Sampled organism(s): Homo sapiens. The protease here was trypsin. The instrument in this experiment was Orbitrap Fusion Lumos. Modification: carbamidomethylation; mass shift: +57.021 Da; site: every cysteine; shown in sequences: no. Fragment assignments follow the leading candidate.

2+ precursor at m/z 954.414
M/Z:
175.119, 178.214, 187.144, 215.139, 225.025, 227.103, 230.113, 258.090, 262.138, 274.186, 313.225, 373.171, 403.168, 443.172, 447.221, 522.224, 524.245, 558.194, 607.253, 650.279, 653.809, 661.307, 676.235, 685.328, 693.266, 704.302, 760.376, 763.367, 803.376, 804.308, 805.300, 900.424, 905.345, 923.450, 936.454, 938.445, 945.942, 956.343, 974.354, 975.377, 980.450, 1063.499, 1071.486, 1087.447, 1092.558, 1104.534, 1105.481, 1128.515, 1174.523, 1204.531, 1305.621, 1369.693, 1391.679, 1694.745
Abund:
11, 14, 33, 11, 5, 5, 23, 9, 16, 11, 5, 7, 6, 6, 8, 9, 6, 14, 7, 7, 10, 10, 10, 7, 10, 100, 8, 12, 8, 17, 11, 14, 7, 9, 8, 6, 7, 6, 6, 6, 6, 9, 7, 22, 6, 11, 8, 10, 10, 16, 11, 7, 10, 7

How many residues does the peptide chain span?
The peptide is 16 residues long.

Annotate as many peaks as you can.
262.14 is y2; 447.22 is y4; 607.25 is y5; 704.30 is y6; 803.38 is y7; 1104.53 is y10; 685.33 is y12²⁺; 676.24 is b5; 804.31 is b6; 905.35 is b7; 1105.48 is b9; 1204.53 is b10; 373.17 is y3-NH3; 974.35 is b8-H2O; 1087.45 is b9-H2O; 443.17 is int PCGQ; 558.19 is int PCGQD

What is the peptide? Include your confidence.
[+42.0106]-MDYSHQTSLVPCGQDK, firm

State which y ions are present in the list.
y2, y4, y5, y6, y7, y10 and y12.